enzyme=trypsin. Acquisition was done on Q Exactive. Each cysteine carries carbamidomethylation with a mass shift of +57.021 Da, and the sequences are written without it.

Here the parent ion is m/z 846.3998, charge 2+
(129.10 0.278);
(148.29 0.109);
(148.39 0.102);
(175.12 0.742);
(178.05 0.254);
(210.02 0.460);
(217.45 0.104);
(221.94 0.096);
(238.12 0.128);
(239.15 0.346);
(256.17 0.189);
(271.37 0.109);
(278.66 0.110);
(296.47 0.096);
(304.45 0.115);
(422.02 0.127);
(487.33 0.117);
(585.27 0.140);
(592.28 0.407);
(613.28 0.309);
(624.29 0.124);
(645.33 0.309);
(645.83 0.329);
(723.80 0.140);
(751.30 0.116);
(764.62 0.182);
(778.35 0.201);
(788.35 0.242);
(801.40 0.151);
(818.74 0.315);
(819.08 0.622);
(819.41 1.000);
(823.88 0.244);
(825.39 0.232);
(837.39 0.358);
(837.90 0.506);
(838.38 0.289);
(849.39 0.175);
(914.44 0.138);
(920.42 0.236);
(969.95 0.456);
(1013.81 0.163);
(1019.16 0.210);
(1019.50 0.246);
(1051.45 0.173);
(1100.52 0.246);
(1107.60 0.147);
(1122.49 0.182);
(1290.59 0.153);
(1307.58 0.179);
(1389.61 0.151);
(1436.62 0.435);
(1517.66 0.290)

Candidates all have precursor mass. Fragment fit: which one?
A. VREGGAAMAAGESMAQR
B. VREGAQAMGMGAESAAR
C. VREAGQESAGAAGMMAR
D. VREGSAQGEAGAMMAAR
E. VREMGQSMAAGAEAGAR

Best fit: A

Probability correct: 99%
Matched peaks: y1 (175.12) | prec-NH3²⁺ (837.90) | y15 (1436.62) | y5 (592.28) | prec-H2O²⁺ (837.39) | b2-NH3 (239.15) | b16 (1517.66) | b12 (1100.52) | y16-NH3²⁺ (788.35) | y9 (920.42) | b9-H2O (825.39) | y7 (778.35) | y11 (1122.49) | y14 (1307.58) | y8 (849.39) | y10 (1051.45) | b15 (1389.61) | b13-H2O²⁺ (585.27) | b10 (914.44)